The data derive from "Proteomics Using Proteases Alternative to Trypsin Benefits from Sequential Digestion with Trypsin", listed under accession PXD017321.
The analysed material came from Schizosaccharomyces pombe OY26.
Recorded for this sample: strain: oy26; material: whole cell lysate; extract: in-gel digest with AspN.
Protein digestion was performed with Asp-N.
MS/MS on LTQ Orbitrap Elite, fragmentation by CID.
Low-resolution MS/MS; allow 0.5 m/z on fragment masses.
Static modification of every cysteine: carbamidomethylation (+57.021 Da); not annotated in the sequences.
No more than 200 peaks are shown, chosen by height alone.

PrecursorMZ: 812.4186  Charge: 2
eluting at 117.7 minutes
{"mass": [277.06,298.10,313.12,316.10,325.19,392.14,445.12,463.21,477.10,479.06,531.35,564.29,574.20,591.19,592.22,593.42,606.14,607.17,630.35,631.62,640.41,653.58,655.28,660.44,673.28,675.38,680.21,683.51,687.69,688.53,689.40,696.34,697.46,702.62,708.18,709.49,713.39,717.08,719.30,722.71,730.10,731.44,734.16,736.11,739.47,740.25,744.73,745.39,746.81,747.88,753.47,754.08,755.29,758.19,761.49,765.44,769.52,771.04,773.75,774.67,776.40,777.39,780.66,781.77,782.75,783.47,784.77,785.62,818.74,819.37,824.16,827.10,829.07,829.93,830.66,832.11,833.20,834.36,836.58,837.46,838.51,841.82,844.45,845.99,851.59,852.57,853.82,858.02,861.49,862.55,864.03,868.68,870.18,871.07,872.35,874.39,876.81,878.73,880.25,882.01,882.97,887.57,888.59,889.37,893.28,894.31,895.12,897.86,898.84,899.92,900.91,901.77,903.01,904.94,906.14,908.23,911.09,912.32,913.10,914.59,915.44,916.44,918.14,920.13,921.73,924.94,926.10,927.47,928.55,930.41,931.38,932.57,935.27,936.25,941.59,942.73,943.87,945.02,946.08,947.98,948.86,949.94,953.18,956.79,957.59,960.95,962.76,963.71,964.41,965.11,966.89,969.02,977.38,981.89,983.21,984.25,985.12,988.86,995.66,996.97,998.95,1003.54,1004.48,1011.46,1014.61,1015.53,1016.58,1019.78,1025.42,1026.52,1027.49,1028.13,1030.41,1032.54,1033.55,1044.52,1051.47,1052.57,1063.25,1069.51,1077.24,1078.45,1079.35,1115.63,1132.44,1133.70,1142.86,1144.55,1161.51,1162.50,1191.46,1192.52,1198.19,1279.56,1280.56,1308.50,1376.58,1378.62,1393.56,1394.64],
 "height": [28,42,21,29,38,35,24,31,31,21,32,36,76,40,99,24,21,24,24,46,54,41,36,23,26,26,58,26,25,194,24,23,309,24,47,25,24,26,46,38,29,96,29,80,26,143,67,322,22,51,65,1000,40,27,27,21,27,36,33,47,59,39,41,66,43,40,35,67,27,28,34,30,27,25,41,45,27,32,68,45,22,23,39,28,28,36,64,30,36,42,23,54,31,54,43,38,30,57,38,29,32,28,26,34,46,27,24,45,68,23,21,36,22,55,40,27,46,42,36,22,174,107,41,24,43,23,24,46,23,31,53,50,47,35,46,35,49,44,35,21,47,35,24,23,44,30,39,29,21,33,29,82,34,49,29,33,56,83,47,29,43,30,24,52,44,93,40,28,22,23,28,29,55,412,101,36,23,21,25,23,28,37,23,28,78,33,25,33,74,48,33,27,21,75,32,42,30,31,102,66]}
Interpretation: DSIFEPVKSEFNLV (0.99)
Modified residues: none
Molecular formula: C75H114N16O24
Theoretical neutral mass: 1622.8192 Da
Precursor mass error: +2.1 ppm
Bond coverage: 8 of 13
Precursor neutral mass: 1622.823 Da
Order taken from the database: D1-I3, P6-K8, E10-F11
Peak annotations: [(1032.54, "y9"), (316.10, "b3"), (463.21, "b4"), (592.22, "b5"), (916.44, "b8"), (1003.54, "b9"), (1279.56, "b11"), (1393.56, "b12"), (697.46, "b12(2+)"), (754.08, "b13(2+)"), (1015.53, "y9-NH3"), (298.10, "b3-H2O"), (445.12, "b4-H2O"), (574.20, "b5-H2O"), (1376.58, "b12-NH3"), (688.53, "b12-H2O(2+)"), (1016.58, "y9-NH3 13C"), (1033.55, "y9 13C"), (1280.56, "b11 13C"), (1394.64, "b12 13C")]